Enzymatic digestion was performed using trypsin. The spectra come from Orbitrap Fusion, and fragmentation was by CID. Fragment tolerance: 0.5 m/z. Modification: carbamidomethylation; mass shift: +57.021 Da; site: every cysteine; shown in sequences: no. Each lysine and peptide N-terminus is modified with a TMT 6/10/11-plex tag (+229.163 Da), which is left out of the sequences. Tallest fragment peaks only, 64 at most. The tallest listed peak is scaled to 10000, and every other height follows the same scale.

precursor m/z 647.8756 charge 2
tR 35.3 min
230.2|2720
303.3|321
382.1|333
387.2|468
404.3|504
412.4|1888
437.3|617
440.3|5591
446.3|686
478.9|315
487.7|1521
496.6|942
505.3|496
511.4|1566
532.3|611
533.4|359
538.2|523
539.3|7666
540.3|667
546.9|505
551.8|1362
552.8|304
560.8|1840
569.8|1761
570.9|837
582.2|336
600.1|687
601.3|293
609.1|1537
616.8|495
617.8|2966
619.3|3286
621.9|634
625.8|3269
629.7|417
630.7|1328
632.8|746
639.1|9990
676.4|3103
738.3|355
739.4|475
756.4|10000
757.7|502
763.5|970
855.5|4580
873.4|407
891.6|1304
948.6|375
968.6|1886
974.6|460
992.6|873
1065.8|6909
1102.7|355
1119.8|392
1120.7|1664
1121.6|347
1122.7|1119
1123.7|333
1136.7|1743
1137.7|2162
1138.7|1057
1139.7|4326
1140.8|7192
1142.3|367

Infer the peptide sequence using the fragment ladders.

The uncharged mass of the precursor at m/z 647.8756 (2+) is 1293.737 Da.

y ladder from the C-terminus, baseline water + proton = 19.018:
y2 303.3: +284.3 = possibly F + H, or H + M(+15.99), or Q + R
y3 404.3: +101.0 = T
y4 532.3: +128.0 = Q
y5 619.3: +87.0 = S
y6 756.4: +137.1 = H
y7 855.5: +99.1 = V
y8 968.6: +113.1 = L/I
Between the last y ion and the whole peptide (MH+): 326.1 = P with the terminal +229.16

For the b series, read from the N-terminus and start from a proton (1.007):
b2 440.3: +439.3 = possibly L/I + P, after taking off the terminal +229.16
b3 539.3: +99.0 = V
b4 676.4: +137.1 = H
b5 763.5: +87.1 = S
b6 891.6: +128.1 = Q
b7 992.6: +101.0 = T
b8 1120.7: +128.1 = Q
From the final b ion to the whole peptide (MH+ minus water): 156.0 = R

The peptide PLVHSQTQR is the match, with a theoretical mass of 1293.736 Da. The mass differences alone cannot distinguish L from I.

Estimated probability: 0.99
Peak identities: y2+ (303.3), y3+ (404.3), y4+ (532.3), y5+ (619.3), y6+ (756.4), y7+ (855.5), y8+ (968.6), b2+ (440.3), b3+ (539.3), b4+ (676.4), b5+ (763.5), b6+ (891.6), b7+ (992.6), b8+ (1120.7), b8++ (560.8), y3-NH3+ (387.2), y6-H2O+ (738.3), y6-NH3+ (739.4), b7-H2O+ (974.6), b8-H2O+ (1102.7), a2+ (412.4), a3+ (511.4), parent-H2O++ (639.1), b3+ isotope (540.3), b8+ isotope (1121.6)